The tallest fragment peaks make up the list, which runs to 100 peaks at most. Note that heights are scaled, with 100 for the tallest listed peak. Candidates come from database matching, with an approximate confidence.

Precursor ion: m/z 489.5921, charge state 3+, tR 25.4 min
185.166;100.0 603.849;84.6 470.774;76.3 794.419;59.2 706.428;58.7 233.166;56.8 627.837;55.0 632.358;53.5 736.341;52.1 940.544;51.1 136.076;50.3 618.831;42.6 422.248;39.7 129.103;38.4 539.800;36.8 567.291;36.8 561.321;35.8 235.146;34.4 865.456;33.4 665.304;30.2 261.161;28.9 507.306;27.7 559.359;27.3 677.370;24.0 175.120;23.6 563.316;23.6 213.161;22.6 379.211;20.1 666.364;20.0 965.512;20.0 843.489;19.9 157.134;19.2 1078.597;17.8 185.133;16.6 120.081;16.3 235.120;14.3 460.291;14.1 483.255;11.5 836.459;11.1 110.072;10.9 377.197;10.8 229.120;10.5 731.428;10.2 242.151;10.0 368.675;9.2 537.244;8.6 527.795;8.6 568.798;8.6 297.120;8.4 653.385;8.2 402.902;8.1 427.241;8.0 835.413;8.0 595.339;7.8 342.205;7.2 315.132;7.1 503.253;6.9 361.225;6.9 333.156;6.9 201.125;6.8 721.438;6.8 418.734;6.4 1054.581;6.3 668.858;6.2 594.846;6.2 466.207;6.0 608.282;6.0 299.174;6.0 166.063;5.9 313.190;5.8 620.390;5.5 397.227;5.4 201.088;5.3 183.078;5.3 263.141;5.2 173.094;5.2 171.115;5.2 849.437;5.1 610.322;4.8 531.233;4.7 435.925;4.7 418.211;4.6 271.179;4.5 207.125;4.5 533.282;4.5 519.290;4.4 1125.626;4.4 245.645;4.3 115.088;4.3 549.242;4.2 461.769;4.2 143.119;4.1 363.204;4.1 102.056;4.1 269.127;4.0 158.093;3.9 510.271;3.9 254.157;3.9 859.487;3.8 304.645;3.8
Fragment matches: 102.056 (imm(E)), 110.072 (imm(H)), 158.093 (y1-NH3+), 175.120 (y1+), 245.645 (y4++), 269.127 (b5++), 304.645 (b6++), 333.156 (b7++), 368.675 (b8++), 377.197 (y3+), 418.211 (b9++), 466.207 (b4+), 537.244 (b5+), 561.321 (y5+), 608.282 (b6+), 632.358 (y6+), 665.304 (b7+), 731.428 (y7+), 736.341 (b8+), 835.413 (b9+), 859.487 (y9+)
Assignment: HAQEAAGAVAAIMAR 99%
Mods: none | Theoretical neutral mass: 1465.7460 Da | Precursor mass error: +5.8 ppm | Cleavages seen: 10 of 14 | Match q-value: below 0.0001 | Protein match: Glycerol-3-phosphate dehydrogenase (C3Y92_12695, A0A4P6HLH1) | Measured neutral mass: 1465.754 Da
Likely co-fragmented peptide: LVEANPHFVTALR (3+), giving 213.161 (b2+), 342.205 (b3+), 460.291 (y4+), 559.359 (y5+), 706.428 (y6+), 843.489 (y7+), 940.544 (y8+), 1054.581 (y9+), 1125.626 (y10+)

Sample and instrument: Recorded for this sample: material: cells; genotype: wild type; treatment: electron donor: methanol; dose: 20 mM; medium: sulfate basal medium with cobalt and vitamin B12; time: mid-exponential phase. Peptides were produced with trypsin as the protease. Instrument: Orbitrap Exploris 480; fragmentation: HCD.